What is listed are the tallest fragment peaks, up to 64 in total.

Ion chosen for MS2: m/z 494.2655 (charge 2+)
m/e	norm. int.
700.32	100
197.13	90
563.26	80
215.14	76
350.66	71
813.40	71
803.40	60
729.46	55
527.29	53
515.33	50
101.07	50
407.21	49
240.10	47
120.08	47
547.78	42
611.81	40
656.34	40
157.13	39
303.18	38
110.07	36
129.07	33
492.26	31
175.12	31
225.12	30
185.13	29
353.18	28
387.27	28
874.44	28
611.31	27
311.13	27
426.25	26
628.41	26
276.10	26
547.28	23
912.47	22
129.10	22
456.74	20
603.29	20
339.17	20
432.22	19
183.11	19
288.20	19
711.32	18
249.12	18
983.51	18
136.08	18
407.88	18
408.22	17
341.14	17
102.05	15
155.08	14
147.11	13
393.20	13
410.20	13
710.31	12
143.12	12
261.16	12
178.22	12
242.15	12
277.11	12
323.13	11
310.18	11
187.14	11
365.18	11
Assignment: LAFETGPPR (prob. 0.99)
Monoisotopic mass: 986.5185 Da; Mass error: -2.1 ppm; Source protein: Neurogenic locus notch homolog protein 1 (NOTCH1, P46531); Protein positions: 2264-2272; Precursor neutral mass: 986.516 Da
What each peak is:
102.05  imm(E)
120.08  imm(F)
157.13  a2
175.12  y1
185.13  b2
353.18  int TGPP
393.20  y7-H2O^2
426.25  y4
527.29  y5
656.34  y6
803.40  y7
874.44  y8
Another precursor seems to contribute: ELQQAVLHMEQR (3+, m/z 494.59): y2 303.18, y3 432.22, y4 563.26, y5 700.32, y6 813.40, y7 912.47, y8 983.51

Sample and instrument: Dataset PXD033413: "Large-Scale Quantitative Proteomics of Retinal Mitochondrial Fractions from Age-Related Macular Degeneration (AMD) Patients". Material from Homo sapiens was analysed. Sample details: material: retinal pigment epithelium, organelle-enriched fraction; clinical group: no AMD (Minnesota Grading System stage 1). The digest was prepared with trypsin. Mass spectrometer: Orbitrap Fusion Lumos.